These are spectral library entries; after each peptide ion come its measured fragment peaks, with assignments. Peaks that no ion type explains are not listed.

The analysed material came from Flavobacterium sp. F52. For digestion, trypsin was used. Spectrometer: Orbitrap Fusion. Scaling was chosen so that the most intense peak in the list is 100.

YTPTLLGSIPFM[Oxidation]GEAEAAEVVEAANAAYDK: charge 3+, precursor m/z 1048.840
<pre>
392.164,12% = PFM[Oxidation] internal
425.202,13% = y(3)+
463.224,8% = b(4)+
496.239,19% = y(4)+
558.293,18% = b(5)-H2O+
567.269,15% = y(5)+
575.788,8% = y(11)++
576.302,28% = b(5)+
578.226,17% = PFM[Oxidation]GE internal
649.266,11% = PFM[Oxidation]GEA internal
671.377,19% = b(6)-H2O+
681.314,30% = y(6)+
689.384,65% = b(6)+
746.408,20% = b(7)+
752.355,77% = y(7)+
815.423,11% = b(8)-H2O+
823.390,60% = y(8)+
833.443,8% = b(8)+
918.522,10% = a(9)+
928.512,87% = b(9)-H2O+
946.524,100% = b(9)+
952.436,89% = y(9)+
1051.503,65% = y(10)+
1099.991,51% = y(21)++
1150.577,23% = y(11)+
1228.570,9% = y(24)++
</pre>
Chance of being right: 99%

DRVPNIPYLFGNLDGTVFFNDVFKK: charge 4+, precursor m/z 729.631
<pre>
233.129,4% = PY-CO internal
261.124,7% = PY internal
275.207,4% = y(2)+
285.155,3% = GNL internal
291.650,3% = b(5)++
348.192,4% = b(6)++
374.208,5% = IPY internal
396.722,7% = b(7)++
478.253,6% = b(8)++
521.345,6% = y(4)+
522.778,7% = y(8)++
534.790,5% = b(9)++
554.303,6% = a(5)+
582.298,69% = b(5)+
608.327,3% = b(10)++
651.345,3% = y(11)++
651.847,5% = y(11)++ isotope
667.386,48% = a(6)+
678.347,3% = b(6)-NH3+
695.381,100% = b(6)+
700.352,3% = y(12)-NH3++
708.854,4% = y(12)++
709.361,6% = y(12)++ isotope
741.043,7% = y(19)+++
750.414,9% = y(6)+
842.421,6% = y(15)-NH3++
850.933,28% = y(15)++
897.476,12% = y(7)+
915.947,7% = y(16)-NH3++
924.469,23% = y(16)++
924.970,29% = y(16)++ isotope
955.496,15% = b(8)+
981.009,14% = y(17)++
1044.561,9% = y(8)+
1062.536,4% = y(18)++
1068.574,3% = b(9)+
1069.585,4% = b(9)+ isotope
1111.072,14% = y(19)++
</pre>
Chance of being right: 99%

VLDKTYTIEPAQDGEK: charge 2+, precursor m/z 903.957
<pre>
315.163,25% = y(3)-H2O+
333.171,35% = y(3)+
357.212,16% = LDK internal
456.283,30% = b(4)+
539.315,23% = b(5)-H2O+
557.334,66% = b(5)+
576.256,14% = y(5)+
720.391,14% = b(6)+
789.367,22% = y(14)-NH3++
803.416,31% = b(7)-H2O+
830.904,27% = b(15)++
855.379,14% = y(8)-H2O+
873.389,100% = y(8)+
895.450,15% = precursor-NH3++
986.482,23% = y(9)+
1087.528,24% = y(10)+
1231.651,16% = b(11)+
</pre>
Chance of being right: 98%

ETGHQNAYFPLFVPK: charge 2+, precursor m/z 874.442
<pre>
244.168,32% = y(2)+
343.237,13% = y(3)+
496.222,9% = NAYF internal
573.261,8% = b(10)++
629.806,9% = b(11)++
649.258,9% = b(6)-H2O+
667.272,14% = b(6)+
694.812,8% = b(12)-NH3++
700.438,24% = y(6)+
703.328,10% = b(12)++
730.884,26% = y(12)++
738.317,8% = b(7)+
809.918,11% = y(14)++
847.510,15% = y(7)+
865.434,100% = precursor-H2O++
901.386,27% = b(8)+
1504.726,8% = b(13)+
</pre>
Chance of being right: 99%